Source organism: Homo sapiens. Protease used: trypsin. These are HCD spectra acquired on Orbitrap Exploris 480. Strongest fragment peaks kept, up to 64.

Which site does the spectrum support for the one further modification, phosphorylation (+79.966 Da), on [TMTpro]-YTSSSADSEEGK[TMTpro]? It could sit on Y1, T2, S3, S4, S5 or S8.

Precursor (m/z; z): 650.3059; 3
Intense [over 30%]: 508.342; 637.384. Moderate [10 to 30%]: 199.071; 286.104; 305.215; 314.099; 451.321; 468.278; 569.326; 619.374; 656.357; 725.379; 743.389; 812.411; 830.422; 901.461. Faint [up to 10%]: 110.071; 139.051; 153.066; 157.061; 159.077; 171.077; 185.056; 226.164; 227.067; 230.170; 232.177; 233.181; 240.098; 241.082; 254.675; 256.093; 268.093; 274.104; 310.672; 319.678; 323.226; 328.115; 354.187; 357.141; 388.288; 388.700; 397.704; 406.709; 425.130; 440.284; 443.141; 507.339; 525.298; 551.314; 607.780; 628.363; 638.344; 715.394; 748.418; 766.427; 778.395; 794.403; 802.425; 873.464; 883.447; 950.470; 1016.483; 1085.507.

The modification lies on S8, hence [TMTpro]-YTSSSADS[Phospho]EEGK[TMTpro]. Judged by b5 at 830.422, b6 at 901.461 and b7 at 1016.483, the fit is to S8 and not to S5. b4 at 743.389, b5 at 830.422 and b6 at 901.461: consistent with S8, not with S4. The signal assigned to b3 at 656.357, b4 at 743.389 and b5 at 830.422 is compatible with S8 and not with S3.

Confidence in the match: 99%
Peak assignments: 159.077 -> int SA; 226.164 -> y1^2+; 254.675 -> y2^2+; 256.093 -> int SAD-H2O; 274.104 -> int SAD; 305.215 -> tag ion; 440.284 -> a1; 451.321 -> y1; 468.278 -> b1; 508.342 -> y2; 551.314 -> b2-H2O; 569.326 -> b2; 619.374 -> y3-H2O; 628.363 -> a3; 637.384 -> y3; 638.344 -> b3-H2O; 656.357 -> b3; 715.394 -> a4; 725.379 -> b4-H2O; 743.389 -> b4; 748.418 -> y4-H2O; 766.427 -> y4; 802.425 -> a5; 812.411 -> b5-H2O; 830.422 -> b5; 873.464 -> a6; 883.447 -> b6-H2O; 901.461 -> b6; 950.470 -> y6-H3PO4; 1016.483 -> b7; 1085.507 -> b8-H3PO4